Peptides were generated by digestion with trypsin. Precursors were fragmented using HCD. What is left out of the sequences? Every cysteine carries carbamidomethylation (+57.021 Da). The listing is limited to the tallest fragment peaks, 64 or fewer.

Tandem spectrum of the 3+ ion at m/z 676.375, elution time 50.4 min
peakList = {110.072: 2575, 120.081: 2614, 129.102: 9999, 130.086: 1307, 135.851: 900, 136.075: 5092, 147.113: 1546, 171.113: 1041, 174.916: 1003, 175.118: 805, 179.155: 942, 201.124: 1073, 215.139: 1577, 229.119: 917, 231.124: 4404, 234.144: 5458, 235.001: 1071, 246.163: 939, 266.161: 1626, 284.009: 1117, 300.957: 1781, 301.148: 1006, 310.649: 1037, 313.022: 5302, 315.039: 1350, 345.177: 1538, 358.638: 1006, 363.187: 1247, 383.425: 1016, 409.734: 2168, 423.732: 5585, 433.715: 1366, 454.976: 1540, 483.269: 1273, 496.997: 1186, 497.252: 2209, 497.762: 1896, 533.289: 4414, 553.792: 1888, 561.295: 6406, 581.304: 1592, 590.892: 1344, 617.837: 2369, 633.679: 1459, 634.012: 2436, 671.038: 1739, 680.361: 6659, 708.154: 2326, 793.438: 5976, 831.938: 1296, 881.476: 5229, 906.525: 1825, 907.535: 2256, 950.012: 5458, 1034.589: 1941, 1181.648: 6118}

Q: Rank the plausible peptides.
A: KHKSEHVFQILFGIESK (near certain)

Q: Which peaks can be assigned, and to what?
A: 110.072 immonium H, 120.081 immonium F, 129.102 y1-H2O, 130.086 y1-NH3, 147.113 y1, 171.113 GI internal, 234.144 y2, 266.161 b2, 345.177 y3-H2O, 363.187 y3, 423.732 b7^2, 533.289 y5, 561.295 b9^2, 617.837 b10^2, 680.361 y6, 793.438 y7, 881.476 y15^2, 906.525 y8, 950.012 y16^2, 1034.589 y9, 1181.648 y10

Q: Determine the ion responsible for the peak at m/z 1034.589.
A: The ion at m/z 1034.589 is y9, corresponding to the last 9 residues (QILFGIESK), charge 1+.

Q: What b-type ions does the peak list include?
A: b2, b7, b9 and b10.

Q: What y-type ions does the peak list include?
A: y1, y2, y3, y5, y6, y7, y8, y9, y10, y15 and y16.

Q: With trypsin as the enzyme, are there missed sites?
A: 2 missed, following K1 and K3.